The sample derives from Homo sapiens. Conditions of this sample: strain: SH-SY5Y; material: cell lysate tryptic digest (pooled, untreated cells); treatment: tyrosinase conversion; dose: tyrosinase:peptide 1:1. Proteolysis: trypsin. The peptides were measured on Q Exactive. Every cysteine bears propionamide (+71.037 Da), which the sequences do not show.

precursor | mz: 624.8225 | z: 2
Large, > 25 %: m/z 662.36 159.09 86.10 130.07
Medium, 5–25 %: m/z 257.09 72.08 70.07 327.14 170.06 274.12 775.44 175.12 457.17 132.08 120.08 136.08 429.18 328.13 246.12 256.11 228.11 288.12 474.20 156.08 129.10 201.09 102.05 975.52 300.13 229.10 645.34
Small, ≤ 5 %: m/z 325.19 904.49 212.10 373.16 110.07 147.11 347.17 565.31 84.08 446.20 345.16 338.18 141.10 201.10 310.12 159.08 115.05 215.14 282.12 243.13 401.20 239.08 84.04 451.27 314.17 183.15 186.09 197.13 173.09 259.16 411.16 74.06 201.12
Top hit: WSAEIPNLYR, 99%
Mods: none
Elemental formula: C58H85N15O16
Mass error: +0.5 ppm
Bonds covered: 8 of 9
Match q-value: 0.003
Observed mass: 1247.630 Da
Specificity: one end was not made by the enzyme
Peak identities: 70.07 (immonium P); 84.04 (immonium E-18); 86.10 (immonium L/I); 102.05 (immonium E); 136.08 (immonium Y); 159.08 (internal SA); 159.09 (immonium W); 173.09 (internal AE-28); 175.12 (y1); 201.09 (internal AE); 212.10 (internal PN); 215.14 (internal EI-28); 243.13 (internal EI); 246.12 (a2); 256.11 (b2-18); 274.12 (b2); 288.12 (internal SAE); 314.17 (internal AEI); 325.19 (internal IPN); 327.14 (b3-18); 338.18 (y2); 345.16 (b3); 401.20 (internal SAEI); 446.20 (a4); 451.27 (y3); 474.20 (b4); 565.31 (y4); 645.34 (y5-17); 662.36 (y5); 775.44 (y6); 904.49 (y7); 975.52 (y8)